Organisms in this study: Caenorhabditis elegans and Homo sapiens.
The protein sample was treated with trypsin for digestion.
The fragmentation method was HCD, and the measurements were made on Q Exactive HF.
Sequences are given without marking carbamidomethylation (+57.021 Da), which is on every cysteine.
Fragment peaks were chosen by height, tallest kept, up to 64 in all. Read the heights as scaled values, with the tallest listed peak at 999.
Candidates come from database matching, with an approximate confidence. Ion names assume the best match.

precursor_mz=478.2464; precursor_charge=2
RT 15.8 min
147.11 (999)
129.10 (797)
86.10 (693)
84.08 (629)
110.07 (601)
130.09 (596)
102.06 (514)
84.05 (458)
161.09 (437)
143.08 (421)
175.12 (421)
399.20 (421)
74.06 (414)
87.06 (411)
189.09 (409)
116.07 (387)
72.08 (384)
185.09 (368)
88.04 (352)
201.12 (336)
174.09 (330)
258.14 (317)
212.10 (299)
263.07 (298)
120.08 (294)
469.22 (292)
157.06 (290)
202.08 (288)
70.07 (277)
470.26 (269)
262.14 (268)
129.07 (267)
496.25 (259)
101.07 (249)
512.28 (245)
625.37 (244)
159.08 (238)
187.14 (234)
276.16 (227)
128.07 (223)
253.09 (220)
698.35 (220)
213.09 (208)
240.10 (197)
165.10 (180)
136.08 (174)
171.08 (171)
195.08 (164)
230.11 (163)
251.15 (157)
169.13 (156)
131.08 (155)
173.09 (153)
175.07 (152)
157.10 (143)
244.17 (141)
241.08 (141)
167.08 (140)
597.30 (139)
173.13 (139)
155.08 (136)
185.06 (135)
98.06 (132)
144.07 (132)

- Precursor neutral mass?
  954.478 Da = 2 × (m/z − 1.00728).

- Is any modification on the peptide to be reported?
  Nope.

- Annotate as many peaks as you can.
    147.11 y_1 +K
  262.14 y_2 +D
  399.20 y_3 +H
  512.28 y_4 +L
  625.37 y_5 +I
  202.08 b_2 +NS
  129.10 y_1-18
  130.09 y_1-17
  185.06 b_2-17
  87.06 a_1
  174.09 a_2
  84.05 immonium E-18
  84.08 immonium K-17
  86.10 immonium L/I
  88.04 immonium D
  102.06 immonium E
  110.07 immonium H

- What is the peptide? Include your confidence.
  NSEILHDK (confident)

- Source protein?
  Putative 1-acyl-sn-glycerol-3-phosphate acyltransferase acl-1 (acl-1, Q93841, Caenorhabditis elegans), residues 78 to 85.

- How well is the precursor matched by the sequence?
  The m/z should be 478.2458 in theory, so the error is +1.2 ppm.

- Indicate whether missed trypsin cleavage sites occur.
  Missed sites: 0.